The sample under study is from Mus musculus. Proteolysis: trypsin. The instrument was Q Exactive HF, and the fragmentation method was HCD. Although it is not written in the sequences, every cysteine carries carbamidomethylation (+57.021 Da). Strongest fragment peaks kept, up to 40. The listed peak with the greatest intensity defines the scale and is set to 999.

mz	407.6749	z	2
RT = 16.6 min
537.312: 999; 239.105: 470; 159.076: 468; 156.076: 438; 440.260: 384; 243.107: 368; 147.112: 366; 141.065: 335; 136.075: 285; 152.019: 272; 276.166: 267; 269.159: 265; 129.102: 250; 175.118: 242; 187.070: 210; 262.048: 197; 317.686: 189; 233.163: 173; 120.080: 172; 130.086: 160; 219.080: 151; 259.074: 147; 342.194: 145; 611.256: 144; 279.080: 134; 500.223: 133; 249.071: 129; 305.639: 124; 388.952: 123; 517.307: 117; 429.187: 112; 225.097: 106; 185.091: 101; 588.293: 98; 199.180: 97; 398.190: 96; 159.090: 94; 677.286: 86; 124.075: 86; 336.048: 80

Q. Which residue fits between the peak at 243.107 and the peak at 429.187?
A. Gap: 186.080 | Match: tryptophan (W) | Residue mass: 186.079

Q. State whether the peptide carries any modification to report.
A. Nope.

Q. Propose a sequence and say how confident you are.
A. GEQAWSH (very high)

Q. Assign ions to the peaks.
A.
| m/z | ion |
|---|---|
| 156.08 | y_1 |
| 159.08 | a_2 |
| 159.09 | immonium W |
| 187.07 | b_2 |
| 225.10 | y_2-H2O |
| 243.11 | y_2 |
| 305.64 | y_5-H2O++ |
| 429.19 | y_3 |
| 500.22 | y_4 |
| 611.26 | y_5-NH3 |

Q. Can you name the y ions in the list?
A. y1, y2, y3 and y4.

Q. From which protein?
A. Titin (Ttn, A2ASS6), residues 29294 to 29300.

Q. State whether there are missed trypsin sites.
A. Missed cleavages: none.